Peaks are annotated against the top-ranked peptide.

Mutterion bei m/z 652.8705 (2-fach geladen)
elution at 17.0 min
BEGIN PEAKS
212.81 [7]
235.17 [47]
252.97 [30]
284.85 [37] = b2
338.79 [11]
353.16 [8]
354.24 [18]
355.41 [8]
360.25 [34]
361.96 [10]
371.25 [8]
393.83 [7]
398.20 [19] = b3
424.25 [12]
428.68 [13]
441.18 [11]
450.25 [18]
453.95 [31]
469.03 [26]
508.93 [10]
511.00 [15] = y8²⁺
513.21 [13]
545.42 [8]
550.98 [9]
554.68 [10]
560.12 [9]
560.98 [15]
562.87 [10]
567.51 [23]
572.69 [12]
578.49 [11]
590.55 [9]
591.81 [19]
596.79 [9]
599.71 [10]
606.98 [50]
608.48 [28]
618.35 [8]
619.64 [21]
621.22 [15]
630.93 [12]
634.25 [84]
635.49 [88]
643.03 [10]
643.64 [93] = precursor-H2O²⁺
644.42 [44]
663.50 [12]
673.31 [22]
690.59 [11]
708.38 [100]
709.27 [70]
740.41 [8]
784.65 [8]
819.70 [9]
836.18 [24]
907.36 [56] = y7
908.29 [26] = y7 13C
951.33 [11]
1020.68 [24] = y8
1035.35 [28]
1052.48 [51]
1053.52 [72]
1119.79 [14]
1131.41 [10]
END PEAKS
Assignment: RKLTPLEEYR (confidence 70%)
Precursor neutral mass: 1303.726 Da

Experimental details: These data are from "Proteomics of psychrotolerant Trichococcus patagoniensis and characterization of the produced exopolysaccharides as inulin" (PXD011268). The sample derives from Trichococcus patagoniensis. Conditions of this sample: strain: DSM 18806T; material: cells; treatment: growth at 30 °C; extract: French press lysate, in-gel tryptic digest; fraction: gel slice b. Enzymatic digestion was performed using trypsin. The instrument was LTQ Orbitrap, and the fragmentation method was CID. Expect fragment mass errors of up to 0.5 m/z.